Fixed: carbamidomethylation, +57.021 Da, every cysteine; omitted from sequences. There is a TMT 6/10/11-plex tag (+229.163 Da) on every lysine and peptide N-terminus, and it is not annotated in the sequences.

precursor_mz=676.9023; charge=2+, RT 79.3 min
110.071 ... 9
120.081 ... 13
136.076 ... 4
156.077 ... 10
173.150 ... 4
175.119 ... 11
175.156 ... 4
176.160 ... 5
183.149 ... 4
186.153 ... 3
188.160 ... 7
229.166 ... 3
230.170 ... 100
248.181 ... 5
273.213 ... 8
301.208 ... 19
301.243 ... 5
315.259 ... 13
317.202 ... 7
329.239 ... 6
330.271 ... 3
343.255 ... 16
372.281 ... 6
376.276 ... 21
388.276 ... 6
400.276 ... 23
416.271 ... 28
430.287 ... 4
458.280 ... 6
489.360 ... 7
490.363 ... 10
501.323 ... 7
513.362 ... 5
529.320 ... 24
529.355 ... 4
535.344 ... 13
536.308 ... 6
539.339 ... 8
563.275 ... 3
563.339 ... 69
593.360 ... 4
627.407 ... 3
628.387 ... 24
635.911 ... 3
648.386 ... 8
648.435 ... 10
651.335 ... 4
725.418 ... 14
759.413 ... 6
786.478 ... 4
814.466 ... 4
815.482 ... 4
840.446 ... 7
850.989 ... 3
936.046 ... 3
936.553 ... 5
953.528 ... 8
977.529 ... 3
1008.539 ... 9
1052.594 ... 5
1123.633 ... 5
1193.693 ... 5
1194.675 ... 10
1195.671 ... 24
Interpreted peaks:
- 376.276: y(1) +K
- 539.339: y(2) +Y
- 725.418: y(3) +W
- 840.446: y(4) +D
- 953.528: y(5) +L
- 1052.594: y(6) +V
- 301.208: b(1) +A
- 400.276: b(2) +V
- 513.362: b(3) +L
- 628.387: b(4) +D
- 814.466: b(5) +W
- 977.529: b(6) +Y
- 273.213: a(1)
- 372.281: a(2)
- 786.478: a(5)
- 136.076: Imm-Y
- 230.170: whole tag
- 815.482: b(5) isotope
Interpretation: AVLDWYK
Assignment confidence: confident, 99%
Could also be: none close
Mods: only the fixed ones
Formula: C60[13C]8H103N11[15N]2O15
Monoisotopic mass: 1351.7906 Da
Error: -0.4 ppm
Explained intensity: 39%
Bond coverage: 6 of 6
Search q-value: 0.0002
Protein: Peptidyl-tRNA hydrolase (pth, Q31RR0)
Location: 81-87

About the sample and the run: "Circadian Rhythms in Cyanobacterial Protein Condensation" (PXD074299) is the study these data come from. The sample was taken from Synechococcus elongatus PCC 7942 = FACHB-805. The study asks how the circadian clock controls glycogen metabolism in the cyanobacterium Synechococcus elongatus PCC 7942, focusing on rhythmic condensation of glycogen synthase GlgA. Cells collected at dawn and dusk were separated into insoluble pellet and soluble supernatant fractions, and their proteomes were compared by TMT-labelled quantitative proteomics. The enzyme used for digestion was trypsin. The measurements used Orbitrap Fusion Lumos as the mass spectrometer and HCD for fragmentation.